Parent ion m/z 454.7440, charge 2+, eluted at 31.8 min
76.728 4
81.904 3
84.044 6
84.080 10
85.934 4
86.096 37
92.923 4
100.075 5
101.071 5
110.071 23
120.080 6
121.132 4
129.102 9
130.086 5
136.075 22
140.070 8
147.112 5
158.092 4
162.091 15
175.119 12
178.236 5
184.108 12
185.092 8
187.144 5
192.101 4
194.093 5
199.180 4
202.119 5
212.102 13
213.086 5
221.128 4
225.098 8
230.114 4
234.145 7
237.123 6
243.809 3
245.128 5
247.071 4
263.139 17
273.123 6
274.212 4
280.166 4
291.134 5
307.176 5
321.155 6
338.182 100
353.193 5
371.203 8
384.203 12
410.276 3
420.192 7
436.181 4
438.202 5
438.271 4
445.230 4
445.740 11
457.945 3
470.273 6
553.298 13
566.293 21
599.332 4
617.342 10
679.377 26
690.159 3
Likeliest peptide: QTLLDYR
Confidence in the match: very likely, 90%
Molecular formula: C40H65N11O13 | Calculated monoisotopic mass: 907.4763 Da | Precursor mass error: -3.2 ppm | Share of listed intensity explained: 50% | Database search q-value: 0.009 | Stretches of unproven order: Q1-T2, L4-D5
Peak labels: y1 = 175.12, y2 = 338.18, y4 = 566.29, y5 = 679.38, b2 = 230.11, y1-NH3 = 158.09, y2-NH3 = 321.16, y3-NH3 = 436.18, b2-H2O = 212.10, b2-NH3 = 213.09, b4-H2O = 438.27, b5-H2O = 553.30, a1 = 101.07, a2 = 202.12, precursor-H2O^2+ = 445.74, imm(Q-NH3) = 84.04, imm(L/I) = 86.10, imm(Y) = 136.08

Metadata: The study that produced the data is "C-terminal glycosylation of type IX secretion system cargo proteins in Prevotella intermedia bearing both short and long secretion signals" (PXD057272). This sample is of Prevotella intermedia ATCC 25611 = DSM 20706 origin. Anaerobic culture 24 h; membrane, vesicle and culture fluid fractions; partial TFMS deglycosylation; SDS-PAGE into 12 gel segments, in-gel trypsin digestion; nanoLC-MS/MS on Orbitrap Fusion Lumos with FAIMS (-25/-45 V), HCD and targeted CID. Experimental condition: strain: ATCC 25611; medium: brain-heart infusion and tryptic soy broth with hemin, vitamin K and cysteine; time: 24 h growth. The sample was digested using trypsin. The mass spectrometer used for acquisition was Orbitrap Fusion Lumos.